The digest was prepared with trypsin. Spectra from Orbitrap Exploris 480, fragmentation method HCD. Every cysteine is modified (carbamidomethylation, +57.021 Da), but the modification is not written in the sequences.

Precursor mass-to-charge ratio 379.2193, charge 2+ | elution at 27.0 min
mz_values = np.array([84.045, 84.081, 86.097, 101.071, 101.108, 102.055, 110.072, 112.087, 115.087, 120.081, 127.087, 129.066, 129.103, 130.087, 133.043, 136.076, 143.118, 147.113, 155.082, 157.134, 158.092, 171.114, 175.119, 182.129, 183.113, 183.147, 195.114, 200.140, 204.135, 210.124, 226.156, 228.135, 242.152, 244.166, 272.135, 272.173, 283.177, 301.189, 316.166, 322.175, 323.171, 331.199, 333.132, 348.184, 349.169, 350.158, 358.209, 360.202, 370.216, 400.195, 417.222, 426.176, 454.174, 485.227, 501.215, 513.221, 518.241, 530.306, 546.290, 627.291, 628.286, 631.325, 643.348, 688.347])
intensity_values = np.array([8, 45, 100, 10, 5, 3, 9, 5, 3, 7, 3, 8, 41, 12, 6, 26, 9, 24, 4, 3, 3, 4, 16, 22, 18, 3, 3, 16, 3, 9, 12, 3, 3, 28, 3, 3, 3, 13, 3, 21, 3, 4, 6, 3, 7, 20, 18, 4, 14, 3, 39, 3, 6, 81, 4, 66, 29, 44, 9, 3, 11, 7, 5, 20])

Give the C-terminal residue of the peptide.
R, that is, arginine.

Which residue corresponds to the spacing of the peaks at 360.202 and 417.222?
The two peaks differ by 57.020; this matches glycine (G), residue mass 57.021.

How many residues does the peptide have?
Residue count: 7.

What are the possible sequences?
* QVLGANR (prob. 95%)

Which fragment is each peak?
{"imm(Q-NH3)": 84.045, "imm(L/I)": 86.097, "a1": 101.071, "imm(R-NH3)": 112.087, "y1-NH3": 158.092, "y1": 175.119, "a2": 200.140, "b2-H2O": 210.124, "b2": 228.135, "int. LGA": 242.152, "y2-NH3": 272.135, "y3": 360.202, "p-H2O++": 370.216, "y4-NH3": 400.195, "y4": 417.222, "y5": 530.306}

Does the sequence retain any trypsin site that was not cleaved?
Zero missed sites.

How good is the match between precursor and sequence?
We calculate m/z 379.2194, so the error is -0.2 ppm.